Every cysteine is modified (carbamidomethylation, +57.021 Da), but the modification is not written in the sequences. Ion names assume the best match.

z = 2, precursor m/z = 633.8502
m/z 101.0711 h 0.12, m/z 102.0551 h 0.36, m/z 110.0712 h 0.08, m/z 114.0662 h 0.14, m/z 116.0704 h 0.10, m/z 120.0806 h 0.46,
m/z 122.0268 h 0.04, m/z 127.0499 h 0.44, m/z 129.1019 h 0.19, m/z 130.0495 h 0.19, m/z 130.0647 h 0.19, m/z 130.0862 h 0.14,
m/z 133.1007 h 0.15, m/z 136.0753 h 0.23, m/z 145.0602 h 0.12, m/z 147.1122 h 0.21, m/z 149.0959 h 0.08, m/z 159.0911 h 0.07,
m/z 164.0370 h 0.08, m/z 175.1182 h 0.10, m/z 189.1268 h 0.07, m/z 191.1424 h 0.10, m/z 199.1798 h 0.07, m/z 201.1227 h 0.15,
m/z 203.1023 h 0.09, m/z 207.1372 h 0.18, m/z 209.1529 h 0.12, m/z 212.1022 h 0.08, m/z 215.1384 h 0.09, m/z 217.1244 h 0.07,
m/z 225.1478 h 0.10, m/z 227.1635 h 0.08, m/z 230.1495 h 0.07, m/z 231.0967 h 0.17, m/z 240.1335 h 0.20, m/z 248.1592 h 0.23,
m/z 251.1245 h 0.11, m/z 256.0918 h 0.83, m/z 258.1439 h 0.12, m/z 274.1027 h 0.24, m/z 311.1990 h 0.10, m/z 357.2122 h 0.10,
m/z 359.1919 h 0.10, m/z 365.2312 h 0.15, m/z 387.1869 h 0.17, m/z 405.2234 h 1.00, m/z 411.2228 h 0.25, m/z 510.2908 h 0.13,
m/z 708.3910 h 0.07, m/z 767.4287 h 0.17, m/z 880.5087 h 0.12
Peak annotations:
m/z 147.1122: y1 +K
m/z 248.1592: y2 +T
m/z 411.2228: y3 +Y
m/z 510.2908: y4 +V
m/z 767.4287: y7 +GTV
m/z 880.5087: y8 +L
m/z 145.0602: b1 +[Carbamyl]-T
m/z 274.1027: b2 +E
m/z 387.1869: b3 +I
m/z 129.1019: y1-H2O
m/z 130.0862: y1-NH3
m/z 230.1495: y2-H2O
m/z 256.0918: b2-H2O
m/z 359.1919: a3
m/z 240.1335: int GTV-H2O
m/z 258.1439: int GTV
m/z 357.2122: int GTVV
m/z 102.0551: immonium E
m/z 136.0753: immonium Y
Top hit: [Carbamyl]-TEILGTVVYTK - highly likely
Molecular formula: C57H95N13O19
Calculated mass: 1265.6867 Da
Matched intensity: 44%
Cleavages seen: 8 of 10
Precursor neutral mass: 1265.686 Da
Order taken from the database: G5-V7

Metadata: The biological material was derived from Rattus norvegicus. Sample conditions: method: nanoLC-MS/MS, data-dependent acquisition, label-free. The enzyme used for digestion was trypsin.